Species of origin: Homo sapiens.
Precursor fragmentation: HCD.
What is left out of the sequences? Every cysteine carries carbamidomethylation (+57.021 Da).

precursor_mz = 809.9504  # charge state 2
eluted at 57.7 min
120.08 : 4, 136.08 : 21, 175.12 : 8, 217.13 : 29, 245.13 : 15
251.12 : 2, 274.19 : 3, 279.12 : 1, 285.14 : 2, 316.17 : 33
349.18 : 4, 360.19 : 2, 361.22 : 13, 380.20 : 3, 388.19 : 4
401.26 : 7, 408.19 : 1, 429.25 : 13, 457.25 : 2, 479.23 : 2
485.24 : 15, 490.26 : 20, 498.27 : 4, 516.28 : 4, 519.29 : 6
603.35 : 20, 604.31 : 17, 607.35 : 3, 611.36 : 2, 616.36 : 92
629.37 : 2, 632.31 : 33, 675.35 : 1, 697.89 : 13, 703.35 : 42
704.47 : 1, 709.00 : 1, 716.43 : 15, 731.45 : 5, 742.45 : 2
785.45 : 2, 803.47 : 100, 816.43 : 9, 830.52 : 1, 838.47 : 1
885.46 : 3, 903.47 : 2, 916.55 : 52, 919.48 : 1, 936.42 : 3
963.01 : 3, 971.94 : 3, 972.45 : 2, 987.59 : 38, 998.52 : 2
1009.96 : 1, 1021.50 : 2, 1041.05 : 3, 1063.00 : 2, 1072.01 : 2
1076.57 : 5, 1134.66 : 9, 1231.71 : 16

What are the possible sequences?
- (-17.03)-QLYPFAISLIESVR	99%

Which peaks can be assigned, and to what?
120.08 F immonium; 136.08 Y immonium; 175.12 y1; 217.13 internal-PF-CO; 245.13 internal-PF; 274.19 y2; 316.17 internal-PFA; 360.19 a3; 361.22 y3; 388.19 b3; 408.19 internal-YPF; 429.25 internal-PFAI; 457.25 a4; 479.23 internal-YPFA; 485.24 b4; 490.26 y4; 516.28 internal-PFAIS; 603.35 y5; 604.31 a5; 607.35 y11-H2O++; 616.36 y11++; 629.37 internal-PFAISL; 632.31 b5; 675.35 a6; 697.89 y12++; 703.35 b6; 716.43 y6; 785.45 y7-H2O; 803.47 y7; 816.43 b7; 885.46 b8-H2O; 903.47 b8; 916.55 y8; 987.59 y9; 1134.66 y10; 1231.71 y11

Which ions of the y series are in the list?
y1, y2, y3, y4, y5, y6, y7, y8, y9, y10, y11 and y12.